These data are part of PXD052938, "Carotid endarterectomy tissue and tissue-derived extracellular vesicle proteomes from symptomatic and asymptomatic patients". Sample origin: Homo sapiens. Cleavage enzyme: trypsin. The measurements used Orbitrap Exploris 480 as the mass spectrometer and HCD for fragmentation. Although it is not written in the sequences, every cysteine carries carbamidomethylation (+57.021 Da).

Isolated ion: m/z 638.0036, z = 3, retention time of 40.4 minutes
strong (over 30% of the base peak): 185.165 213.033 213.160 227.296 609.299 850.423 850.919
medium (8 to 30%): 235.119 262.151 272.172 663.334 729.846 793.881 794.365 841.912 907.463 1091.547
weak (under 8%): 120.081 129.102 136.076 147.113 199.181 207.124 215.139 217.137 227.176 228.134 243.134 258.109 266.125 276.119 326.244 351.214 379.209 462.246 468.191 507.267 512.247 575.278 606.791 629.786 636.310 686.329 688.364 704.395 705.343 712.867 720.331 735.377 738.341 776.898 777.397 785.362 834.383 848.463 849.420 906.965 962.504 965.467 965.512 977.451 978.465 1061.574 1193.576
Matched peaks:
276.119  y2
512.247  y4
609.299  y5
738.341  y6
965.467  y8
1193.576  y10
729.846  y12^2+
793.881  y14^2+
850.423  y15^2+
906.965  y16^2+
213.160  b2
326.244  b3
848.463  b8
1061.574  b10
258.109  y2-H2O
720.331  y6-H2O
785.362  y14-NH3^2+
841.912  y15-NH3^2+
185.165  a2
199.181  internal IL-CO
207.124  internal PH-CO
215.139  internal LE-CO
227.176  internal IL
228.134  internal NL
235.119  internal PH
243.134  internal LE
266.125  internal HQ
379.209  internal LGAH
462.246  internal PHVQ
850.919  y15^2+ M+1
Best candidate: VILGAHQEVNLEPHVQE
Est. probability: 0.99
Mods: none; Precursor error: +2.1 ppm; Share of listed intensity explained: 62%; Bond coverage: 12 of 16; Organism: Homo sapiens; Observed mass: 1910.989 Da